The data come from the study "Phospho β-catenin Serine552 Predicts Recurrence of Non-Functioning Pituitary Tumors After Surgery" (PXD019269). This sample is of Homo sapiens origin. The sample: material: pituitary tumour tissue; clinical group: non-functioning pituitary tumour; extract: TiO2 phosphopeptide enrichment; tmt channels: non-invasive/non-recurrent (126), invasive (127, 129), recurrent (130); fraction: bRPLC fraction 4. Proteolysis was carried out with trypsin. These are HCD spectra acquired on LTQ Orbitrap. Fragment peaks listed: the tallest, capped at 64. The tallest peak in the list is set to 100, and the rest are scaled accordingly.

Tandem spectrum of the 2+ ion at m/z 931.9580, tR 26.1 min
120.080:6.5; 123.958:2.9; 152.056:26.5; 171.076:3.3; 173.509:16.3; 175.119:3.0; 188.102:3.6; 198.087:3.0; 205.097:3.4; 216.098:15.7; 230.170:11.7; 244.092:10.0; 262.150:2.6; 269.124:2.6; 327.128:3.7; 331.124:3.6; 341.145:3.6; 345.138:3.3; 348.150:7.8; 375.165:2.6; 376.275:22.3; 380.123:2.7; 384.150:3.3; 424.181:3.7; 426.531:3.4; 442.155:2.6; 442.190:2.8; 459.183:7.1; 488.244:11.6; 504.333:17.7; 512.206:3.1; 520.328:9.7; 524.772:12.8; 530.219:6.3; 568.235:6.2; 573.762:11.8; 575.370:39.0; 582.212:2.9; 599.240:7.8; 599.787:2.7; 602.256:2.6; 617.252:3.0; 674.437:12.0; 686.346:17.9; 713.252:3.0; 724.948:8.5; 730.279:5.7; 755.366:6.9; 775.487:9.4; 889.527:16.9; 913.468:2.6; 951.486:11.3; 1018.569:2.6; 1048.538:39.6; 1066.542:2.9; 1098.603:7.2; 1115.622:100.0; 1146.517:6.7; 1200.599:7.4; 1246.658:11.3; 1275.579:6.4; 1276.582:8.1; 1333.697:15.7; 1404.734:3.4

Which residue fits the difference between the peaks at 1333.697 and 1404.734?
The gap amounts to 71.037; the matching residue is alanine (A) at residue mass 71.037.

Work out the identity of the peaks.
376.275 → y1
504.333 → y2
575.370 → y3
674.437 → y4
775.487 → y5
889.527 → y6
1018.569 → y7
1115.622 → y8
1246.658 → y9
1333.697 → y10
1404.734 → y11
216.098 → b2
331.124 → b3
459.183 → b4
530.219 → b5
617.252 → b6
1098.603 → y8-17
198.087 → b2-18
442.155 → b4-17
512.206 → b5-18
599.240 → b6-18
730.279 → b7-18
188.102 → a2
244.092 → internal DQ
327.128 → internal TDQ-18
341.145 → internal PEN
345.138 → internal TDQ
442.190 → internal PENT
230.170 → tag ion

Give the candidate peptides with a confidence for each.
NTDQASMPENTVAQK[TMT6plex], probability 99%

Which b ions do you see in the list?
b2, b3, b4, b5 and b6.